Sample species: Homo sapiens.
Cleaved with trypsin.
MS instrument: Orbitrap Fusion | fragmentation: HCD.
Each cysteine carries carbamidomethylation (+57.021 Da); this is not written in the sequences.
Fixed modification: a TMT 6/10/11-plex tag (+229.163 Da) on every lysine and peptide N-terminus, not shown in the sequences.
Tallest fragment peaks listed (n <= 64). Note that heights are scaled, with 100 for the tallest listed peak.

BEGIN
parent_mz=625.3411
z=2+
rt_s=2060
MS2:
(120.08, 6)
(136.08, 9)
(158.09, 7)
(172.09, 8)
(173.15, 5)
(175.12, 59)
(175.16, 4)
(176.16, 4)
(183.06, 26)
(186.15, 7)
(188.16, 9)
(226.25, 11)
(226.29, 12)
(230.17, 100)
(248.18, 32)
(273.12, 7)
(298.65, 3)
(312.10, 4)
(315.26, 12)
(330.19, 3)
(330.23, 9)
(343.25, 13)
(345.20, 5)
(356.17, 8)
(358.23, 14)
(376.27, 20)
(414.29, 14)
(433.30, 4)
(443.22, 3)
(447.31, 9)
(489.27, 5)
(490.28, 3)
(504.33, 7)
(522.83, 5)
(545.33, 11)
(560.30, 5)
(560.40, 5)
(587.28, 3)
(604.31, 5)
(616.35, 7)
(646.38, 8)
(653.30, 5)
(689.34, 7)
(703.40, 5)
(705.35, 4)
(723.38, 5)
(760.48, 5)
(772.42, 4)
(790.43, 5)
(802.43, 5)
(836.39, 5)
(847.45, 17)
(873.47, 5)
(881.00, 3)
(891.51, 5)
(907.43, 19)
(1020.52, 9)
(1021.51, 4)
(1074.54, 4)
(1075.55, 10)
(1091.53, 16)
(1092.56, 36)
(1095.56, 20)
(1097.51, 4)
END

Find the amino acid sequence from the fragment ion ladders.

From precursor m/z 625.3411 and charge 2+, the neutral mass comes to 1248.668 Da.

y ladder, read from the C-terminal end, beginning with water plus a proton (19.018):
y1 175.12: +156.10 = R
y(n) 705.35: +530.23 = unidentified residues
y(n) 836.39: +131.04 = M
y(n) 907.43: +71.04 = A
Step from the final y ion to the whole peptide (MH+): 342.24 = L/I with the terminal +229.16

With a proton (1.007) as the starting point, the b ladder from the N-terminus reads:
b1 343.25: +342.24 = L/I with the terminal +229.16
b2 414.29: +71.04 = A
b3 545.33: +131.04 = M
b4 646.38: +101.05 = T
b5 703.40: +57.02 = G
b6 790.43: +87.03 = S
b7 847.45: +57.02 = G
b9 1075.55: +228.10 = perhaps D + L/I, or E + V, or M + P, or N + N (order unknown)
The last b ion falls 156.11 short of MH+ minus water, which corresponds to R

That gives LAMTGSG<gap 228.10>R; these steps do not settle the rest. Each L may be isoleucine.

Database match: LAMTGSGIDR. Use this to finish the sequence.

ID accounts for the 228.10 gap (calc. 228.111).
Total: 1248.670 Da calculated, 1248.668 Da from the precursor.

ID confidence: 0.99
Marked peaks: 175.12 -> y1, 705.35 -> y7, 836.39 -> y8, 907.43 -> y9, 343.25 -> b1, 414.29 -> b2, 545.33 -> b3, 646.38 -> b4, 703.40 -> b5, 790.43 -> b6, 847.45 -> b7, 1075.55 -> b9, 158.09 -> y1-NH3, 273.12 -> y2-NH3, 443.22 -> y4-NH3, 587.28 -> y6-NH3, 772.42 -> b6-H2O, 315.26 -> a1, 230.17 -> tag ion